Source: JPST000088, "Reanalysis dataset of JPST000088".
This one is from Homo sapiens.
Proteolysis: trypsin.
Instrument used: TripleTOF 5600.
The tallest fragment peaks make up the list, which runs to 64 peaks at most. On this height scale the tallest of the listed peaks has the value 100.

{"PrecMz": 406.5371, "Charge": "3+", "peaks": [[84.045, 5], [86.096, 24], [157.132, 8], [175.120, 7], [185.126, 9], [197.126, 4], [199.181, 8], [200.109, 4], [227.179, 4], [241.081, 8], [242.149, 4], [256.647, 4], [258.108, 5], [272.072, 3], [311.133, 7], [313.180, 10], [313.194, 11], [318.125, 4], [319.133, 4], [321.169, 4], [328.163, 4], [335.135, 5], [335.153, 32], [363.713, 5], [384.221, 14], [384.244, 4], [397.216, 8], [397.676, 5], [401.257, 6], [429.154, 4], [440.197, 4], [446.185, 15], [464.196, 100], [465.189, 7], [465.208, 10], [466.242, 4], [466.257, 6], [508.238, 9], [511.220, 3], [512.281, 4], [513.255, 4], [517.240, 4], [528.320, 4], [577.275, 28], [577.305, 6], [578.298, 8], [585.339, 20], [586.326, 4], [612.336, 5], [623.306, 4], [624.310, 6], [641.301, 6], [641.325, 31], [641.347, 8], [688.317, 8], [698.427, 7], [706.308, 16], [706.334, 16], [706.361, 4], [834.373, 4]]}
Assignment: ALQAQEIEC[Carbamidomethyl]R
Chance of being right: 0.99
Modified residues: carbamidomethylation on C9
Calculated monoisotopic mass: 1216.5870 Da
Matched intensity: 60%
Protein: Procollagen galactosyltransferase 1 (COLGALT1, Q8NBJ5)
Taxon: Homo sapiens
Peak identities:
464.196,y3
335.153,y2
641.325,b6
577.275,y4
86.096,imm L/I
706.308,y5
446.185,y3-H2O
384.221,b4
508.238,y8-H2O^2
185.126,b2
157.132,a2
688.317,y5-H2O
175.120,y1
624.310,b6-NH3
84.045,imm E-H2O
258.108,QE internal
834.373,y6
512.281,b5
242.149,LQ internal
517.240,y8^2
328.163,QAQ internal
318.125,y2-NH3
623.306,b6-H2O